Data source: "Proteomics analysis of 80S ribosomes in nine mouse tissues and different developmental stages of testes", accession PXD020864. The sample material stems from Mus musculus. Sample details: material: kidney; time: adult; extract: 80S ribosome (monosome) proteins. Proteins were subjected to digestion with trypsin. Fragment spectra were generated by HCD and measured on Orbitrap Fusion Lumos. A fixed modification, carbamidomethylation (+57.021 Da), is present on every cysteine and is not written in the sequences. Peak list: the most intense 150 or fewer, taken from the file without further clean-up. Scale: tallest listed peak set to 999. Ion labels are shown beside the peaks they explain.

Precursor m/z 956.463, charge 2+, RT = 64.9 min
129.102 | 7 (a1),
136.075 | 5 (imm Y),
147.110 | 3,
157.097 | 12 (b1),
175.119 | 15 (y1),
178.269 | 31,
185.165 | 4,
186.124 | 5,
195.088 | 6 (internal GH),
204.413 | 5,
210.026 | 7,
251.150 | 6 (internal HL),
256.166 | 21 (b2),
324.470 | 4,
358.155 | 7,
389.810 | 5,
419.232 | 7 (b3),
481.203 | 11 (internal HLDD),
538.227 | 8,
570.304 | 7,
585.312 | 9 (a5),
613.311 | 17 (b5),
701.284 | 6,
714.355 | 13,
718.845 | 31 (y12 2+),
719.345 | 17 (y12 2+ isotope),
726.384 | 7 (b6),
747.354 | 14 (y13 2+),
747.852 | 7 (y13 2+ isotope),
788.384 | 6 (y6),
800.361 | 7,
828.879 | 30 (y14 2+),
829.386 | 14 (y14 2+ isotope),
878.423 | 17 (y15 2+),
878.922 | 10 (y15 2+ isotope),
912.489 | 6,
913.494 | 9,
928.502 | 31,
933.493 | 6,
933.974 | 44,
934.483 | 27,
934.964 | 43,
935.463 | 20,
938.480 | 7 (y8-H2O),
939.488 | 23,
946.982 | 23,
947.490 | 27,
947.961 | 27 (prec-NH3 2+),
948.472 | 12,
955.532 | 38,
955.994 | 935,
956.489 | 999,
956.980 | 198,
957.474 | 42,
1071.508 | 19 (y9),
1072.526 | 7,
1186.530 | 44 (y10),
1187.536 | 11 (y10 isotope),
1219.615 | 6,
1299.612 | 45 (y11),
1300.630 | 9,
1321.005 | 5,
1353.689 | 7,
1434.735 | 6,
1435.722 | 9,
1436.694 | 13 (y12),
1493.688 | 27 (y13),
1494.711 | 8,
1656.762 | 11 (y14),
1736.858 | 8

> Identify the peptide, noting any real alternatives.
[+43.0058]-IVYGHLDDPANQEIER
Estimated probability: 0.90

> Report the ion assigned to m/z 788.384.
Assignment for m/z 788.384: y6, i.e. the last 6 residues (NQEIER), charge 1+.

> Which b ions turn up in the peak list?
b1, b2, b3, b5 and b6.